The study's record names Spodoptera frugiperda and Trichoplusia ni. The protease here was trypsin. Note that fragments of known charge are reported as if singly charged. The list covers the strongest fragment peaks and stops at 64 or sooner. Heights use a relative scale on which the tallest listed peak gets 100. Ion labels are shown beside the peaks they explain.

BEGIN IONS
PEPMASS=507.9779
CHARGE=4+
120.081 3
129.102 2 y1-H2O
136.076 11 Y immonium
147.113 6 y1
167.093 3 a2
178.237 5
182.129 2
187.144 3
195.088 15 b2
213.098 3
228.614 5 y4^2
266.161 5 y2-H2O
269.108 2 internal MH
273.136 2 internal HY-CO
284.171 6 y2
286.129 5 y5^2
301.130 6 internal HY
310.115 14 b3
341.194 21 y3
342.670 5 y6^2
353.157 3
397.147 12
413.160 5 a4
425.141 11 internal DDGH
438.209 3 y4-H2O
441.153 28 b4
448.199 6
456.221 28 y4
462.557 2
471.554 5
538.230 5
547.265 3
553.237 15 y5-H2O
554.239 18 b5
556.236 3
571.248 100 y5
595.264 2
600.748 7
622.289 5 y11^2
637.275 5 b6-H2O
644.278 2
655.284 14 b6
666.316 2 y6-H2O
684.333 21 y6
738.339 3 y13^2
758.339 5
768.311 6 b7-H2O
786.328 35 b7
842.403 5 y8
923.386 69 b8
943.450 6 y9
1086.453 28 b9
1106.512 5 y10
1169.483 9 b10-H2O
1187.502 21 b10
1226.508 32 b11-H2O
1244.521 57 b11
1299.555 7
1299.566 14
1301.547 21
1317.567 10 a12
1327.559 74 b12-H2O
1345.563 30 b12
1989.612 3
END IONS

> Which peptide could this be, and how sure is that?
1. HGDMLTMHYTGTLDDGHK, 0.99

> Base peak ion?
m/z 571.248 is y5: the last 5 residues (DDGHK), charge 1+.

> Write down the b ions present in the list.
b2, b3, b4, b5, b6, b7, b8, b9, b10, b11 and b12.

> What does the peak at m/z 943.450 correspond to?
mz=943.450; ion=y9; description=the last 9 residues (TGTLDDGHK), charge 1+